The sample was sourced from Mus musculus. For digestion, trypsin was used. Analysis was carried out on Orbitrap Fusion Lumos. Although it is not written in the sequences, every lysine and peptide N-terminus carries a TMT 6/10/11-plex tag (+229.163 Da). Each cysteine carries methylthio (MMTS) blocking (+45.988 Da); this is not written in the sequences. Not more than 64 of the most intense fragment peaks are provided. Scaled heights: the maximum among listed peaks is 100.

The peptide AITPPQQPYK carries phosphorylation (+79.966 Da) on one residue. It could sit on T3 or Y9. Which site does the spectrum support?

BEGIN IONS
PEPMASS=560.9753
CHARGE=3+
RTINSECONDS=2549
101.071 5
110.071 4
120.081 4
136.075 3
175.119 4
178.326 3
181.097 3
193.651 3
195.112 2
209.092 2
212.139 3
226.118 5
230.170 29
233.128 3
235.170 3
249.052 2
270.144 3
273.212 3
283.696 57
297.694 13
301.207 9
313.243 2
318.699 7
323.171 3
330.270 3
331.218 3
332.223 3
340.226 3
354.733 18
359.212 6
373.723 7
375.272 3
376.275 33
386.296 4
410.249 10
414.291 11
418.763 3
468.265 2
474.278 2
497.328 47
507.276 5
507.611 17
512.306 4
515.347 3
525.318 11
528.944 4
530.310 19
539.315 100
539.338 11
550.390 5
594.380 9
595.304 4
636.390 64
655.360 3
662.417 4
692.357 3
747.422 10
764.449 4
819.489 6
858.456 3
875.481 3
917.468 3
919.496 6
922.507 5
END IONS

ion(s): y3²⁺ at 318.699, y2 at 539.338 and y3 at 636.390 | fits: T3 | does not fit: Y9. site: T3 | peptide: AIT(+79.97)PPQQPYK.

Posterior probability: 0.99
Fragment annotation: 376.275 y1 | 539.338 y2 | 636.390 y3 | 318.699 y3²⁺ | 764.449 y4 | 301.207 b1 | 414.291 b2 | 595.304 b3 | 692.357 b4 | 917.468 b6 | 747.422 y4-NH3 | 875.481 y5-NH3 | 497.328 b3-H3PO4 | 594.380 b4-H3PO4 | 819.489 b6-H3PO4 | 273.212 a1 | 386.296 a2 | 323.171 int(PPQ) | 101.071 Imm-Q | 136.075 Imm-Y | 230.170 whole tag